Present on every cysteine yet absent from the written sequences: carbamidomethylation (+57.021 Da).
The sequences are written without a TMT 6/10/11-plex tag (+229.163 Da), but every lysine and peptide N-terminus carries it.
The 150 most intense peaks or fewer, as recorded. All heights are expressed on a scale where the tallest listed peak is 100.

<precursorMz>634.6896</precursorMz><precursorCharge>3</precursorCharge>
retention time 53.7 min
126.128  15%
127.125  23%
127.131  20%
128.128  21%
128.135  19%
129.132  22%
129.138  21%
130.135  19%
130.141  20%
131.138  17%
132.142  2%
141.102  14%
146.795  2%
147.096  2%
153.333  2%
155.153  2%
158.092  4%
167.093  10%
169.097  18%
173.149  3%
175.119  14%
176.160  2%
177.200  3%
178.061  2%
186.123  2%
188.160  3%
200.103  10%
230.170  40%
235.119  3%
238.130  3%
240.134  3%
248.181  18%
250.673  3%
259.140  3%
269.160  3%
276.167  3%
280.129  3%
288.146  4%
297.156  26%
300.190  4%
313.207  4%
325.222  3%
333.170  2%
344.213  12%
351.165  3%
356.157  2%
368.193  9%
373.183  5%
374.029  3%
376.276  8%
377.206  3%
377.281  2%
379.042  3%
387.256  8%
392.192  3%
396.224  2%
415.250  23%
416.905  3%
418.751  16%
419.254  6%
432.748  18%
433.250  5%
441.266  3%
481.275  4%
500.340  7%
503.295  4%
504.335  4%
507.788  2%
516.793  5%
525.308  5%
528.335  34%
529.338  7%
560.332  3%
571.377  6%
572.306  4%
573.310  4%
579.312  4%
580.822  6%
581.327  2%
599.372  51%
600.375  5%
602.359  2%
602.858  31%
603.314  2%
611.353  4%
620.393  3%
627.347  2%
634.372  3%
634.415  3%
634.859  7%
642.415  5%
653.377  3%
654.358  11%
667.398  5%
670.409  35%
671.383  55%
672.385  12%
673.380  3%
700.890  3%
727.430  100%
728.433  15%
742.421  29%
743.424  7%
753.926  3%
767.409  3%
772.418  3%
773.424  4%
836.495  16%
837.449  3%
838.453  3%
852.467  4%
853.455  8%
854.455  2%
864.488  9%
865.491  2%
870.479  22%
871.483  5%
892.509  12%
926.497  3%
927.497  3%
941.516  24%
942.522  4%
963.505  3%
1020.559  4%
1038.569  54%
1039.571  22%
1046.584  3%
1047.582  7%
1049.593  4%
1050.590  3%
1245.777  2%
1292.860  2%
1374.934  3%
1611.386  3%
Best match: NALAAGHPAQAPAINTR
Match confidence: 0.99
Modifications: only the fixed ones
Matched intensity: 78%
Cleavages seen: 14 of 16
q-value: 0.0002
Protein's organism: Mus musculus
Observed mass: 1901.047 Da
Specificity: one end was not made by the enzyme
Identified fragments: 175.119 = y1; 276.167 = y2; 503.295 = y4; 671.383 = y6; 742.421 = y7; 870.479 = y8; 941.516 = y9; 1038.569 = y10; 344.213 = b1; 415.250 = b2; 528.335 = b3; 599.372 = b4; 670.409 = b5; 727.430 = b6; 864.488 = b7; 432.748 = b7++; 481.275 = b8++; 516.793 = b9++; 580.822 = b10++; 158.092 = y1-NH3; 259.140 = y2-NH3; 373.183 = y3-NH3; 654.358 = y6-NH3; 852.467 = y8-H2O; 853.455 = y8-NH3; 1020.559 = y10-H2O; 579.312 = y11-H2O++; 653.377 = b5-NH3; 507.788 = b9-H2O++; 572.306 = b10-NH3++; 387.256 = a2; 500.340 = a3; 571.377 = a4; 642.415 = a5; 836.495 = a7; 141.102 = int. PA-CO; 169.097 = int. PA; 200.103 = int. AQ; 235.119 = int. HP; 240.134 = int. APA; 297.156 = int. PAQ; 368.193 = int. PAQA; 396.224 = int. PAIN; 230.170 = intact tag; 126.128 = tag reporter; 127.125 = tag reporter; 127.131 = tag reporter; 128.128 = tag reporter; 128.135 = tag reporter; 129.132 = tag reporter; 129.138 = tag reporter; 130.135 = tag reporter; 130.141 = tag reporter; 131.138 = tag reporter; 132.142 = tag reporter iso1; 433.250 = b7++ iso1; 529.338 = b3 iso1; 581.327 = b10++ iso1; 600.375 = b4 iso1; 672.385 = y6 iso1; 728.433 = b6 iso1; 743.424 = y7 iso1; 854.455 = y8-NH3 iso1; 865.491 = b7 iso1; 871.483 = y8 iso1; 942.522 = y9 iso1; 1039.571 = y10 iso1

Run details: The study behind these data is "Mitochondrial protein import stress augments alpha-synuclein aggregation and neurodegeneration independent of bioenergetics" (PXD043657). The sample is from Mus musculus. Conditions of this sample: material: spinal cord, Triton X-100 insoluble fraction; extract: 0.5% Triton X-100 insoluble fraction. Digestion enzyme: trypsin. The mass spectrometer used for acquisition was Orbitrap Fusion Lumos.